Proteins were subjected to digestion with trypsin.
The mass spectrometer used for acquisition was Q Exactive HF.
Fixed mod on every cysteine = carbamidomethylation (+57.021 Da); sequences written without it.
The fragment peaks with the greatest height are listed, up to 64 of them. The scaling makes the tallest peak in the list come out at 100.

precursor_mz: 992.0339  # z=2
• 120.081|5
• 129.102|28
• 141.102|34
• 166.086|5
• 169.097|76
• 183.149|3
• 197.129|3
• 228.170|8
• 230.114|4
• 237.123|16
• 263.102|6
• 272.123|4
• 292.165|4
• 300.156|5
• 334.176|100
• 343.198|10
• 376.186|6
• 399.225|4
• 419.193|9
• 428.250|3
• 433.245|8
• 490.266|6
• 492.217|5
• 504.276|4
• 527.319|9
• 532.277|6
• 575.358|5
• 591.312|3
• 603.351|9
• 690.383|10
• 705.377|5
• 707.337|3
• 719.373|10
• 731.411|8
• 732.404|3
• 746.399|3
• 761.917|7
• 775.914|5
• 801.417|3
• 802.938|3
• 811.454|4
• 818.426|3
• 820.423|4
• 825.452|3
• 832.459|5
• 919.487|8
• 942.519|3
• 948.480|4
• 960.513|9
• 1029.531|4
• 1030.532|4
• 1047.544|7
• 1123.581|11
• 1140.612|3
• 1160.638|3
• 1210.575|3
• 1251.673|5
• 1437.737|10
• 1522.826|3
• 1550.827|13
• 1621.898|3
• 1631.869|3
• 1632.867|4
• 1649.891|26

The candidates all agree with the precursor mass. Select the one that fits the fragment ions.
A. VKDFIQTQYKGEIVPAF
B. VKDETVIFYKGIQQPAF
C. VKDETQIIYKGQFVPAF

Chosen: A (VKDFIQTQYKGEIVPAF). b and y ions matched to peaks: 19 for A, 7 for B and 10 for C.

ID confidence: 98%
Interpreted peaks:
imm. F	120.08
internal PA-CO	141.10
y1	166.09
internal PA	169.10
internal VP	197.13
b2	228.17
internal QT	230.11
y2	237.12
internal DF	263.10
internal YK	292.17
internal GEI	300.16
y3	334.18
b3	343.20
internal DFI	376.19
internal GEIV	399.23
internal KGEI	428.25
y4	433.25
b4	490.27
a5	575.36
b5	603.35
b12++	719.37
b6	731.41
b13++	775.91
b14++	825.45
b7	832.46
b8	960.51
b9	1123.58
b10	1251.67
b12	1437.74
a13	1522.83
b13	1550.83
a14	1621.90
b14-H2O	1631.87
b14-NH3	1632.87
b14	1649.89